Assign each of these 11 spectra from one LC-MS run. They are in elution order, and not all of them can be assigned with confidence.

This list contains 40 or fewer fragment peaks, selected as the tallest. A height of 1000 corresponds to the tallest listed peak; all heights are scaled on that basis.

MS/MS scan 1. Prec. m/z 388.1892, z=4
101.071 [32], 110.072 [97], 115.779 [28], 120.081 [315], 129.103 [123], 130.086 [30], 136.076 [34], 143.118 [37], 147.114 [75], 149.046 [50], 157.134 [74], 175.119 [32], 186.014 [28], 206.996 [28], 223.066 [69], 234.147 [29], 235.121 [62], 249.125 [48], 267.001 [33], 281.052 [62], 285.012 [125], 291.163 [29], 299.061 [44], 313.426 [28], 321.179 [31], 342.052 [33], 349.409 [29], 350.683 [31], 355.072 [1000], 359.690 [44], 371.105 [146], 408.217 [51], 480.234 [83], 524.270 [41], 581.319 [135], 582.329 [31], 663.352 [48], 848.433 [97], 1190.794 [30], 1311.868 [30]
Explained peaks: none made
Proposed sequence: unassigned
Precursor neutral mass: 1548.728 Da

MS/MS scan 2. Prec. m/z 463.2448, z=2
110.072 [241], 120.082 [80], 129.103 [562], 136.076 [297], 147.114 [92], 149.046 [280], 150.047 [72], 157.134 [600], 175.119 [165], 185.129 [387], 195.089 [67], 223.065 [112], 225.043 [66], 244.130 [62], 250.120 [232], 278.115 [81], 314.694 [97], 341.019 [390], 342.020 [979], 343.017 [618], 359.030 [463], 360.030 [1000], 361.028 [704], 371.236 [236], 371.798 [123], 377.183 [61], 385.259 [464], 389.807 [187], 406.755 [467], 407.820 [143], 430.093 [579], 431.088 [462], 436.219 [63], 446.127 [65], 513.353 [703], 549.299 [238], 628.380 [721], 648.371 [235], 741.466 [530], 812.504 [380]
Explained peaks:
175.119 y1 +R
436.219 y4 +SSS
549.299 y5 +L
648.371 y6 +V
278.115 b2 +NY
377.183 b3 +V
250.120 a2
136.076 Imm-Y
Proposed sequence: NYVLSSSR (favoured)
Precursor neutral mass: 924.475 Da

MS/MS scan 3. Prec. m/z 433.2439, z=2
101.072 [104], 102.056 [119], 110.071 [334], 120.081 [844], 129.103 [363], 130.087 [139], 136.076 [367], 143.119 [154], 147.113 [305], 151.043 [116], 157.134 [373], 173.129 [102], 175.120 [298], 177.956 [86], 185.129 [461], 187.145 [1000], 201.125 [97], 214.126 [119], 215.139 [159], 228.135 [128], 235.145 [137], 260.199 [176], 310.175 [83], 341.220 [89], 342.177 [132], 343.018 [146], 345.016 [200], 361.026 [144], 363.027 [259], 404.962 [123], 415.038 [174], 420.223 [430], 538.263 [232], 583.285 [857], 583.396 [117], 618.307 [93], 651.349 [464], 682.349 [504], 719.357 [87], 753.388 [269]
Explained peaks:
147.113 y1 +K
310.175 y2 +Y
538.263 y4 +NN
651.349 y5 +I
215.139 b2 +TI
129.103 y1-H2O
130.087 y1-NH3
187.145 a2
341.220 int. IIN
342.177 int. INN
136.076 Imm-Y
Proposed sequence: TIINNYK (favoured)
Precursor neutral mass: 864.473 Da

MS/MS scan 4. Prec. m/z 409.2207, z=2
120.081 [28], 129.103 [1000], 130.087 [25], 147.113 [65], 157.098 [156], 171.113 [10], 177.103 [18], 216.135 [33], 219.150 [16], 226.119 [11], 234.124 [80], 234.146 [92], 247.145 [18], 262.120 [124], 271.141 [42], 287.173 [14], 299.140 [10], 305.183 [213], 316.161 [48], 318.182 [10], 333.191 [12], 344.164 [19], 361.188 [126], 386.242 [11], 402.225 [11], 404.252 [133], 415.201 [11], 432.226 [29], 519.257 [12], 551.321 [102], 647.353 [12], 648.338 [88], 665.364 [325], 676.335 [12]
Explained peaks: none made
Proposed sequence: unknown
Precursor neutral mass: 816.427 Da

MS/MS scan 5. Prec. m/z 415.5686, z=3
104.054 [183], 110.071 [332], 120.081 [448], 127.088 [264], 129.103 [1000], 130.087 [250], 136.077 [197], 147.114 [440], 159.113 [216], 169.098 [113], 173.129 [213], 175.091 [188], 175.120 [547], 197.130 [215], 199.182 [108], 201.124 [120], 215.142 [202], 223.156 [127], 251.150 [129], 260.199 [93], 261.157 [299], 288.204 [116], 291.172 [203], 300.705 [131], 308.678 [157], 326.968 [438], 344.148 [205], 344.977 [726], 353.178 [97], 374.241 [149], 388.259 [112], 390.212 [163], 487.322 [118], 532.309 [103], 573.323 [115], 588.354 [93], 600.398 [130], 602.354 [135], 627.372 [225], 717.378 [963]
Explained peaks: none made
Proposed sequence: unknown
Precursor neutral mass: 1243.684 Da

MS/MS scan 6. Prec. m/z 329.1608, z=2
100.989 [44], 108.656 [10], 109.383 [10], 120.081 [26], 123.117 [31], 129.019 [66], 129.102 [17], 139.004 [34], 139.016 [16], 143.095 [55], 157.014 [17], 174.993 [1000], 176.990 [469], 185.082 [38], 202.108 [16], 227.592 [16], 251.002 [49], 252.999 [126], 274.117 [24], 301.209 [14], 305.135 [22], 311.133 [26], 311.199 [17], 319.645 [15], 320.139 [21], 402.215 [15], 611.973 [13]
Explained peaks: none made
Proposed sequence: unidentified
Precursor neutral mass: 656.307 Da

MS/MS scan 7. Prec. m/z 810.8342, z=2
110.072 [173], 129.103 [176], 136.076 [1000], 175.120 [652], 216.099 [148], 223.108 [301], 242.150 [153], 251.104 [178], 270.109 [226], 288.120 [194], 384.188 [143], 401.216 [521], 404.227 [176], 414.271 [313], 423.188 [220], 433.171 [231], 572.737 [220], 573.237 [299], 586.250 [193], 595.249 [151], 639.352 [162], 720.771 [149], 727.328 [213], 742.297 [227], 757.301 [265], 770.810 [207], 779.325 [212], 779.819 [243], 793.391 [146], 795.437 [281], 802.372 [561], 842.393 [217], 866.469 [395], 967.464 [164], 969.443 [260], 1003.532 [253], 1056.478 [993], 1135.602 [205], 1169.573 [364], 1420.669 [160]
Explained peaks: none made
Proposed sequence: not identified
Precursor neutral mass: 1619.654 Da

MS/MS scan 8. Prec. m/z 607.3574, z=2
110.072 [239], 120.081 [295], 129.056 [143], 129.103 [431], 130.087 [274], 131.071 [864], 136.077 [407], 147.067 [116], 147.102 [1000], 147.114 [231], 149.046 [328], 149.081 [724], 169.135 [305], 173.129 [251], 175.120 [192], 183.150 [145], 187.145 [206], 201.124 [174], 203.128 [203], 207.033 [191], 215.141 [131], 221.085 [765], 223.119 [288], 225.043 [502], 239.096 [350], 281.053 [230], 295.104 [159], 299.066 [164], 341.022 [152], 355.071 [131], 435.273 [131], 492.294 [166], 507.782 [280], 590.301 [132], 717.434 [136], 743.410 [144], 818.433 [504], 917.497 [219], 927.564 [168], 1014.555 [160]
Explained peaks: none made
Proposed sequence: unidentified
Precursor neutral mass: 1212.700 Da

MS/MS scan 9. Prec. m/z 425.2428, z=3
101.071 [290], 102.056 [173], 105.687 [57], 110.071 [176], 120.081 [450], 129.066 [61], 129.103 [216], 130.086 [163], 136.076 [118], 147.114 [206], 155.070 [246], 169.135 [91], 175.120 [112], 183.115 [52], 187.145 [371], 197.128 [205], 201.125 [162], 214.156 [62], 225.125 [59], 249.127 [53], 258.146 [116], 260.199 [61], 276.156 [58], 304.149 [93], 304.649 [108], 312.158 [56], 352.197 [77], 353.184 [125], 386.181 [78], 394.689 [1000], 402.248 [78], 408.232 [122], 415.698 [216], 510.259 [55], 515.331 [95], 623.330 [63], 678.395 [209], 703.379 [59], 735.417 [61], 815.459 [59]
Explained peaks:
175.120 y1 +R
402.248 y4 +AVG
515.331 y5 +L
678.395 y6 +Y
815.459 y7 +H
408.232 y7 2+
197.128 b2-H2O
187.145 a2
110.071 Imm-H
136.076 Imm-Y
Proposed sequence: TILMHYLAVGR (probable)
Elemental formula: C58H96N16O14S
Monoisotopic mass: 1272.7013 Da
Error: +4.2 ppm
Source protein: Putative COX1/OXI3 intron 2 protein (AI2, P03876)
Organism: Saccharomyces cerevisiae
Precursor neutral mass: 1272.707 Da

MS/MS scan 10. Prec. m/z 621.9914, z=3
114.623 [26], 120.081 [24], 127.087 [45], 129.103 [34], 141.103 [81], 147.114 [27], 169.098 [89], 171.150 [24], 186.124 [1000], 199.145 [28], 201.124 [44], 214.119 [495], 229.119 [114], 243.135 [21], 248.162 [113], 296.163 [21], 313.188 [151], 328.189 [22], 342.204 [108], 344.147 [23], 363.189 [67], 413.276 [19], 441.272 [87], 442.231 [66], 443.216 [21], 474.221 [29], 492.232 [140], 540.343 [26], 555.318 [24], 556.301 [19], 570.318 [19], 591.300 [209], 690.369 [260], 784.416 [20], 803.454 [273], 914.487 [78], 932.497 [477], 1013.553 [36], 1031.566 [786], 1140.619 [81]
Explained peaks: none made
Proposed sequence: unassigned
Precursor neutral mass: 1862.952 Da
Several fragments fit a peptide of similar m/z: NVVEIVVEDTK (2+, m/z 622.84): y1 147.114, b2 214.119, y2 248.162, b3 313.188, y3 363.189, b4 442.231, y4 492.232, y5 591.300, y6 690.369, y7 803.454, y8 932.497, y9 1031.566

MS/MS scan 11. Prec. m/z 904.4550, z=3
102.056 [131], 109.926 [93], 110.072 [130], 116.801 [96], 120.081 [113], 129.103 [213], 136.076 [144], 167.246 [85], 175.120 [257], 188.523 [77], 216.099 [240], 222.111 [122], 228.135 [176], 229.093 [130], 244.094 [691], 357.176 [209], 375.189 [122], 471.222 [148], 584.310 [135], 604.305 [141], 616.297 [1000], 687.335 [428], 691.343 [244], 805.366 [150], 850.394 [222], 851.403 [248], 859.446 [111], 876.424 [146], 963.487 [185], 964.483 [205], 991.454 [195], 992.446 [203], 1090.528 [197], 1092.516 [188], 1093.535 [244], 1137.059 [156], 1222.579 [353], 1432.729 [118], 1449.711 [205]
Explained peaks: none made
Proposed sequence: not identified
Precursor neutral mass: 2710.343 Da
Several fragments fit a peptide of similar m/z: NELNLEELYAPENEK (2+, m/z 902.94): b2 244.094, b3 357.176, b4 471.222, y5 616.297, y6 687.335, y7 850.394, y9 1092.516

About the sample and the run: Origin (species): Saccharomyces cerevisiae. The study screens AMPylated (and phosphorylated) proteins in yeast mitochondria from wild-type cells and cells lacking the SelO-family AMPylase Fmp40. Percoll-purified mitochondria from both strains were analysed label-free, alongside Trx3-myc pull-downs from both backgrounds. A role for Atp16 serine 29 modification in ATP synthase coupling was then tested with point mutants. Recorded for this sample: material: mitochondria; genotype: wild type; method: Orbitrap Exploris 480, DDA positive mode. For digestion, trypsin was used. Peptides were fragmented with HCD.